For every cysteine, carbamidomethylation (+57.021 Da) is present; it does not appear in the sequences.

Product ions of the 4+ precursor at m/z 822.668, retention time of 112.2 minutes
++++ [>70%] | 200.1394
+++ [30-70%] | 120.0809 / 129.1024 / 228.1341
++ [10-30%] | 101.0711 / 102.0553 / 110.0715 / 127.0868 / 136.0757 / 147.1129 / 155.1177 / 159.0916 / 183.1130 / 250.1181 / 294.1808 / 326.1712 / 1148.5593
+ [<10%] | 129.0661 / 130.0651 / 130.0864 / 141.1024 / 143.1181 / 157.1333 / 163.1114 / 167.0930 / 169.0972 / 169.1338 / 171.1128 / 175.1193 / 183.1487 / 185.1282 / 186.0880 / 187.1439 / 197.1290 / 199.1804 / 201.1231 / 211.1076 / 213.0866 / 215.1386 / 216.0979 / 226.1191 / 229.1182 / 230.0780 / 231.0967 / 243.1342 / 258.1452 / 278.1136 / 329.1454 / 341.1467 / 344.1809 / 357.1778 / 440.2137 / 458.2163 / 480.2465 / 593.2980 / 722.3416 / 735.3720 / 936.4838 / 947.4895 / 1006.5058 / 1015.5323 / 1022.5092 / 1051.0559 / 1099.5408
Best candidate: [Carbamyl]-NIETIINTFHQYSVKLGHPDTLNQGEFK isolated at M+1
Certainty: highly likely
Runners-up: none
Mods: carbamylation on the N-terminus
Calculated mass: 3285.6418 Da
Matched intensity: 37%
From protein: Protein S100-A9 (S100A9, P06702)
Measured neutral mass: 3286.643 Da (M+1 peak)
Order not shown by the fragments: N1-F9, H10-H18, P19-D20, T21-L22, N23-Q24, G25-E26
Peak annotations:
mz,ion
101.0711,imm. Q
102.0553,imm. E
110.0715,imm. H
120.0809,imm. F
129.1024,y1-H2O
130.0864,y1-NH3
136.0757,imm. Y
147.1129,y1
294.1808,y2
326.1712,int IET-H2O
344.1809,int IET
480.2465,y4
722.3416,y6
936.4838,y8
1022.5092,y18-NH3 2+
1099.5408,y19 2+
1148.5593,y10

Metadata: Source organism: Homo sapiens. Peptides were generated by digestion with trypsin. The fragmentation method was HCD.